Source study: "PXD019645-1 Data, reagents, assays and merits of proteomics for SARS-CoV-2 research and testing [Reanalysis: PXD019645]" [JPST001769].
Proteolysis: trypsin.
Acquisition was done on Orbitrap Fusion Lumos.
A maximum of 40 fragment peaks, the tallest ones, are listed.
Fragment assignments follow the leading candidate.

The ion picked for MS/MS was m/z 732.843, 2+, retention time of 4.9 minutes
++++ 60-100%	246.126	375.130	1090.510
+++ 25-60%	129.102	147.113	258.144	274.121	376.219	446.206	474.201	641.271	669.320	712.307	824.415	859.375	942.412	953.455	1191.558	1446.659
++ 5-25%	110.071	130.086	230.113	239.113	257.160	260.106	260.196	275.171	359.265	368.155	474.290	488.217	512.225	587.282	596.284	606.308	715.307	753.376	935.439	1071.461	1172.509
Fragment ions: {"y1": 147.113, "y2": 275.171, "y3": 376.219, "y5": 606.308, "y6": 753.376, "y7": 824.415, "y8": 953.455, "y9": 1090.510, "y10": 1191.558, "y10^2": 596.284, "b2": 274.121, "b4": 512.225, "b5": 641.271, "b6": 712.307, "b7": 859.375, "y1-H2O": 129.102, "y1-NH3": 130.086, "y2-H2O": 257.160, "y2-NH3": 258.144, "y8-H2O": 935.439, "y10-H2O^2": 587.282, "b8-H2O": 942.412, "b9-H2O": 1071.461, "b10-H2O": 1172.509, "a2": 246.126, "int TQ": 230.113, "int TH": 239.113, "int THE": 368.155, "imm(H)": 110.071}
Candidate: C[Carbamidomethyl]LTHEAFTETQK (prob. 0.99)
Modified residues: carbamidomethylation on C1; Chemical formula: C62H97N17O22S; Share of listed intensity explained: 71%; Cleavages seen: 9 of 11; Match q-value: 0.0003; Measured neutral mass: 1463.671 Da